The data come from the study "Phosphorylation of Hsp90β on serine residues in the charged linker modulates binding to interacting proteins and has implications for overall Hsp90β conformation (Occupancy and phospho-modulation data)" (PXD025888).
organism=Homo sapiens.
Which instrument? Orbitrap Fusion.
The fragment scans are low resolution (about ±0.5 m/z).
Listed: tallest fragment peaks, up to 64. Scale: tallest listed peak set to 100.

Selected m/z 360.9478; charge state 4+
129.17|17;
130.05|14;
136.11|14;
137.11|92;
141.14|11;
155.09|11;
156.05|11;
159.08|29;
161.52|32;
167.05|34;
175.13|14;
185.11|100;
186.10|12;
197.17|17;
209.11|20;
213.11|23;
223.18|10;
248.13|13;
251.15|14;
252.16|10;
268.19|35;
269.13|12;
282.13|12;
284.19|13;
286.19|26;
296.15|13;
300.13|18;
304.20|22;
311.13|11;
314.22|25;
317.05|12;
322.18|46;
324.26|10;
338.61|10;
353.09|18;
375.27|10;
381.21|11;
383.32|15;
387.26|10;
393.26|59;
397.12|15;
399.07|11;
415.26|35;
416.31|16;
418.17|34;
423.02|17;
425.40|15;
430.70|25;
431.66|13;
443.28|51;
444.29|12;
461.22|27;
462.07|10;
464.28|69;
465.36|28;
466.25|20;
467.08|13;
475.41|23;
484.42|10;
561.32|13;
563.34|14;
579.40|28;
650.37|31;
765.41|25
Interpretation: R(+10.01)FEK(+8.01)PDSVAAHR(+10.01) (confidence 0.99)
Mods: a heavy SILAC label on R1, a heavy SILAC label on K4 and a heavy SILAC label on R12
Error: -0.5 ppm
Protein's organism: Homo sapiens
Peak annotations: y2++ = 161.52 | y1-H2O = 167.05 | y1 = 185.11 | a2 = 286.19 | b2-H2O = 296.15 | y2-H2O = 304.20 | b2 = 314.22 | y2 = 322.18 | y3-H2O = 375.27 | y7++ = 383.32 | y3 = 393.26 | a3 = 415.26 | b3 = 443.28 | b3 isotope = 444.29 | y4 = 464.28 | y4 isotope = 465.36 | b4-H2O = 561.32 | y5 = 563.34 | b4 = 579.40 | y6 = 650.37 | y7 = 765.41